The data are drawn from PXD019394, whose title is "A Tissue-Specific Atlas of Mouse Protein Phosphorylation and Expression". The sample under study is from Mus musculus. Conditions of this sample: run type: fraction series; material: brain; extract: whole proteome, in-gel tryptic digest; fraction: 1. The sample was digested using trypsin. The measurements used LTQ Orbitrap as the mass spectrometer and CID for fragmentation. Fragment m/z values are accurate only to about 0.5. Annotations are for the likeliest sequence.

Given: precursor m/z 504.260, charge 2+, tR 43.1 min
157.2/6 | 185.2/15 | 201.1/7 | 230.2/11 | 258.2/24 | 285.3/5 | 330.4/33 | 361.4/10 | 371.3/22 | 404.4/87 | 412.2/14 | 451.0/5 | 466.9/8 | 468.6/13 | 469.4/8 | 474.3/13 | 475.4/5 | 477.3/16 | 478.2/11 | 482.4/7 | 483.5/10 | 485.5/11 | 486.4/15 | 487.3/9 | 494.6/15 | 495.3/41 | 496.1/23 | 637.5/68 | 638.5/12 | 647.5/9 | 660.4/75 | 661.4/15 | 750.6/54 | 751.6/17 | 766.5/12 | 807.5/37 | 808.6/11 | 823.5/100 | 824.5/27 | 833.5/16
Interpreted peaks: 361.4: y2 +E[Carbamidomethyl]R; 474.3: y3 +L; 637.5: y4 +Y; 766.5: y5 +E; 823.5: y6 +G; 412.2: y6++; 185.2: b2 +AL; 371.3: b4 +GE; 647.5: b6 +YL; 833.5: b7 +E[Carbamidomethyl]; 495.3: precursor-H2O++; 475.4: y3 M+1; 638.5: y4 M+1; 824.5: y6 M+1
Top candidate: ALGEYLE[Carbamidomethyl]R
ID confidence: high, 90%
Could also be: none found
Mods: carbamidomethylation on E7 | Chemical formula: C44H70N12O15 | Intensity explained: 40% | Protein: Cytoplasmic dynein 1 heavy chain 1 (Dync1h1, Q9JHU4) | Observed mass: 1006.505 Da | Residues the ladder does not order: A1-L2